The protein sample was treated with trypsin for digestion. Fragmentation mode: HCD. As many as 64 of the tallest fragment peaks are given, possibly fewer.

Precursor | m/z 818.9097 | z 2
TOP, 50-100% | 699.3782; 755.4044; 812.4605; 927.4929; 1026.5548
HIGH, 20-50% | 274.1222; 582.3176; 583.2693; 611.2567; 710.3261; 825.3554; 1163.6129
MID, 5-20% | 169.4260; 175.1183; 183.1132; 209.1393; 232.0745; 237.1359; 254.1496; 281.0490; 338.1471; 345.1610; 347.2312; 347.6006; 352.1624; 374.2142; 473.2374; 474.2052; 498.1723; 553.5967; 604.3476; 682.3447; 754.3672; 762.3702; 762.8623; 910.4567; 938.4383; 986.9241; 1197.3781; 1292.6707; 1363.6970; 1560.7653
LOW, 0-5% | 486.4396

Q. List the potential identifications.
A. IC(cam)AEHVDIPVEAQR (confidence 99%)

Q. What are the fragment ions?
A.
* 175.1183 = y1
* 209.1393 = int(HV-CO)
* 232.0745 = int(C(cam)A)
* 237.1359 = int(HV)
* 274.1222 = b2
* 338.1471 = int(AEH)
* 345.1610 = b3
* 352.1624 = int(HVD)
* 374.2142 = y3
* 474.2052 = b4
* 498.1723 = int(C(cam)AEH)
* 582.3176 = y10++
* 583.2693 = a5
* 611.2567 = b5
* 682.3447 = y12++
* 699.3782 = y6
* 710.3261 = b6
* 762.3702 = y13++
* 812.4605 = y7
* 825.3554 = b7
* 910.4567 = y8-NH3
* 927.4929 = y8
* 938.4383 = b8
* 1026.5548 = y9
* 1163.6129 = y10
* 1292.6707 = y11
* 1363.6970 = y12

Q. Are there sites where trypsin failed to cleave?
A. No missed sites.

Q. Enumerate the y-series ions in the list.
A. y1, y3, y6, y7, y8, y9, y10, y11, y12 and y13.

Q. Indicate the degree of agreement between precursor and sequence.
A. Computed m/z 818.9092, giving +0.6 ppm error.

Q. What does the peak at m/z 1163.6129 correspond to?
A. It is y10 at m/z 1163.6129: the last 10 residues (HVDIPVEAQR), charge 1+.